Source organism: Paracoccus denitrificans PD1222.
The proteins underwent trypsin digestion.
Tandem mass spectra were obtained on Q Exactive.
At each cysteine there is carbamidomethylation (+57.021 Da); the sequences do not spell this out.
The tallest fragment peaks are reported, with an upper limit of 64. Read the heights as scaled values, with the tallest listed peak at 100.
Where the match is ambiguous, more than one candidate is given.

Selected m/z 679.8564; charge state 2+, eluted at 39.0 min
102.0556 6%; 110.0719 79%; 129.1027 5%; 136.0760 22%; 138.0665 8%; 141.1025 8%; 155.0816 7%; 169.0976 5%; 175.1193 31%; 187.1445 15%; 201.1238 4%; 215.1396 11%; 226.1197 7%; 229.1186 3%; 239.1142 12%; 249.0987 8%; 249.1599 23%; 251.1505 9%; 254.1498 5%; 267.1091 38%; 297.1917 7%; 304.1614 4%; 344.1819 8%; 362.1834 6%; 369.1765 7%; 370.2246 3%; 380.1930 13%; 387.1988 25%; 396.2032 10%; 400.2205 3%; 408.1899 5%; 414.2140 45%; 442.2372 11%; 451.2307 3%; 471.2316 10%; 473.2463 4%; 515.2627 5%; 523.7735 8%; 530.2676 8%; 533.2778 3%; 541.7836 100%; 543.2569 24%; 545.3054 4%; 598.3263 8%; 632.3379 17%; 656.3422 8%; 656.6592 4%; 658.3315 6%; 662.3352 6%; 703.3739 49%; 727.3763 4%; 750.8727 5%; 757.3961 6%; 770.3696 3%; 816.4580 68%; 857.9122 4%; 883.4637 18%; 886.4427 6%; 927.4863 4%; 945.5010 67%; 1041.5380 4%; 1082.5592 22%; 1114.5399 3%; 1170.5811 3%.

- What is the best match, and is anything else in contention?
    YLHEIASQIER [firm]

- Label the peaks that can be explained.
  y9^2 = 541.7836, H immonium = 110.0719, y7 = 816.4580, y8 = 945.5010, y6 = 703.3739, b3 = 414.2140, HE internal = 267.1091, y1 = 175.1193, b4 = 543.2569, a2 = 249.1599, Y immonium = 136.0760, y9 = 1082.5592, y5 = 632.3379, LHE internal = 380.1930, HE-CO internal = 239.1142, b3-H2O = 396.2032, LH internal = 251.1505, HE-H2O internal = 249.0987, y10^2 = 598.3263, b5 = 656.3422, LHE-H2O internal = 362.1834, E immonium = 102.0556, a4 = 515.2627, y8-H2O = 927.4863, b6 = 727.3763, y2 = 304.1614, y4 = 545.3054, y3-NH3 = 400.2205, HEIA internal = 451.2307

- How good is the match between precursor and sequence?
  Since the calculated m/z is 679.8568, the error works out to -0.6 ppm.